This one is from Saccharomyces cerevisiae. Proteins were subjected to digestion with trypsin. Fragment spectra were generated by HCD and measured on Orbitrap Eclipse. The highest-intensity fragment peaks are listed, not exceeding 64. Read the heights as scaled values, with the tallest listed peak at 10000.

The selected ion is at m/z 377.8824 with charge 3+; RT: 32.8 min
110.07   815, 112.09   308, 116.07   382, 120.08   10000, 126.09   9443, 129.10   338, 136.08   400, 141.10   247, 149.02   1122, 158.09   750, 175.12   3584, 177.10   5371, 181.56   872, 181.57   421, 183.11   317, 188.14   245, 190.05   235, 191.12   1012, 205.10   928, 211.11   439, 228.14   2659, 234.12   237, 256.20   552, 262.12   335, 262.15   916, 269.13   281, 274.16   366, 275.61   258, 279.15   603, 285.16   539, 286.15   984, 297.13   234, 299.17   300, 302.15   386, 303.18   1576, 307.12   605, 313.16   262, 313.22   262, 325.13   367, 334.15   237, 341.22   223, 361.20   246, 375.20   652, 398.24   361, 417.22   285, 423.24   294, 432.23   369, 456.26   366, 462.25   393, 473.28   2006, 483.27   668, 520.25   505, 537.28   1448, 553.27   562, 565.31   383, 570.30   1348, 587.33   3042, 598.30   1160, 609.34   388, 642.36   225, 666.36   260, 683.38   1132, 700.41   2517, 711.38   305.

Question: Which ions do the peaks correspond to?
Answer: Imm-R-NH3 (112.09); Imm-F (120.08); Imm-K(ac)-NH3 (126.09); y1-NH3 (158.09); y1 (175.12); a2 (177.10); b2 (205.10); int GK(ac) (228.14); a3 (234.12); b3 (262.12); int NK(ac) (285.16); y2-NH3 (286.15); int K(ac)Q (299.17); y2 (303.18); int GK(ac)I (341.22); int FGK(ac) (375.20); int K(ac)IN (398.24); b4 (432.23); y3-NH3 (456.26); y3 (473.28); y4-NH3 (570.30); y4 (587.33); y5-NH3 (683.38); y5 (700.41)

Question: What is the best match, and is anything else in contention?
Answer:
#1 GFGK(ac)INK(ac)QR - very likely

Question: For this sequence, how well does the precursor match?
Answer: The error is +5.1 ppm, given a calculated m/z of 377.8805.

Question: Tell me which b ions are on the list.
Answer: b2, b3 and b4.